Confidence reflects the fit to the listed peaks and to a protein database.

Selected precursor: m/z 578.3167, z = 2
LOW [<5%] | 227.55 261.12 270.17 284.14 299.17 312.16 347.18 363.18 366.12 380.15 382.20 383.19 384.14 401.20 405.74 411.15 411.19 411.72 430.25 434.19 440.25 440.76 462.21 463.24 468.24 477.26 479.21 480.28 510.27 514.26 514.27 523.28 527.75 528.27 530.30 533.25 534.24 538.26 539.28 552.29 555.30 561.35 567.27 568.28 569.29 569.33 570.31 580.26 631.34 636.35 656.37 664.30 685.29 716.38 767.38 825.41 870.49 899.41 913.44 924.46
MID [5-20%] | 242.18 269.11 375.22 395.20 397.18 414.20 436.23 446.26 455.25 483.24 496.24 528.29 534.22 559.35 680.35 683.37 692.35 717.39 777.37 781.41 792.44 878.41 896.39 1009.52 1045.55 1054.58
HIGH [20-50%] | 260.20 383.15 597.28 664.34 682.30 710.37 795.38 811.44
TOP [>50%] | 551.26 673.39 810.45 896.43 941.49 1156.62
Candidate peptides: {"TLMHNIADLK": "very high"}
PTMs: none
Elemental formula: C50H86N14O15S
Monoisotopic mass: 1154.6118 Da
Precursor error: +6.1 ppm
Residues the ladder does not order: none
Fragment matches:
* 260.20 = y2
* 375.22 = y3
* 446.26 = y4
* 559.35 = y5
* 673.39 = y6
* 810.45 = y7
* 941.49 = y8
* 1054.58 = y9
* 483.24 = b4
* 597.28 = b5
* 710.37 = b6
* 781.41 = b7
* 896.43 = b8
* 1009.52 = b9
* 656.37 = y6-NH3
* 792.44 = y7-H2O
* 924.46 = y8-NH3
* 580.26 = b5-NH3
* 692.35 = b6-H2O
* 382.20 = b7-H2O++
* 878.41 = b8-H2O
* 455.25 = a4
* 569.29 = a5
* 269.11 = internal MH
* 299.17 = internal NIA
* 383.15 = internal MHN
* 414.20 = internal NIAD
* 436.23 = internal HNIA
* 496.24 = internal LMHN

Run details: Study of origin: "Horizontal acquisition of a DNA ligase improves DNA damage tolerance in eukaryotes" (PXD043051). Origin (species): Adineta vaga. The sample: material: whole animal soluble protein extract. The protease here was trypsin. Recorded on timsTOF Pro.